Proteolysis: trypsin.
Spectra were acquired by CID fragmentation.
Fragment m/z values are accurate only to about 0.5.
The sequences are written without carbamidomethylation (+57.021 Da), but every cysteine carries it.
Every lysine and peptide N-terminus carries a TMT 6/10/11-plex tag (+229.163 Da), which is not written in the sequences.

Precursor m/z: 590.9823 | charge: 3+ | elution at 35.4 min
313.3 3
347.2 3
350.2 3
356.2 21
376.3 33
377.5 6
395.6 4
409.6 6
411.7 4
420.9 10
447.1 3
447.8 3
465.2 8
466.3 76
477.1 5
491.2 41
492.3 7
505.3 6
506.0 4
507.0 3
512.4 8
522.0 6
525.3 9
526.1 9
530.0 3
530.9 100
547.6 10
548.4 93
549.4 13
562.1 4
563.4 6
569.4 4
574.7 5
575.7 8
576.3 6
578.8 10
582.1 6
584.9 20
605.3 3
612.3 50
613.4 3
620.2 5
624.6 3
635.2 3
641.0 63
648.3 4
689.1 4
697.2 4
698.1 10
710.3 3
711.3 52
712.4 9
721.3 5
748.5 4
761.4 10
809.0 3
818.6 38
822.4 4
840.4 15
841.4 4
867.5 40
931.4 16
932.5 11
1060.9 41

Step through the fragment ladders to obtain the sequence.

The precursor sits at m/z 590.9823 with charge 3+, so the neutral mass is 1769.925 Da.

y series | from C-terminus | start H2O + H+ (19.018):
y1 376.3: +357.3 = K(+229.16)
y2 491.2: +114.9 = D
y3 548.4: +57.2 = G
y4 711.3: +162.9 = Y
y5 840.4: +129.1 = E
Difference between MH+ and the last y ion: 930.5 = a gap that this step does not resolve

The b ladder begins at 1.007 (a proton) and is read from the N-terminus:
b? 648.3: +647.3 = a gap that this step does not resolve
b? 761.4: +113.1 = L/I
b? 818.6: +57.2 = G
b? 931.4: +112.8 = L/I

So far the sequence reads [647.3 Da]LGLEYGDK, with masses in place of the unread parts. L = Leu or Ile.

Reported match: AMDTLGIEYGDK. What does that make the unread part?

647.3: (+229.16)-AMDT, 647.315 by calculation
Whole peptide: calculated 1769.928 Da, measured 1769.925.

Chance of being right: 99%
Assigned peaks:
376.3 y1+
491.2 y2+
548.4 y3+
711.3 y4+
356.2 y4++
840.4 y5+
420.9 y5++
506.0 y7++
648.3 b4+
761.4 b5+
818.6 b6+
931.4 b7+
466.3 b7++
530.9 b8++
612.3 b9++
641.0 b10++
822.4 y5-H2O+
377.5 y1+ 13C
492.3 y2+ 13C
549.4 y3+ 13C
712.4 y4+ 13C
841.4 y5+ 13C
932.5 b7+ 13C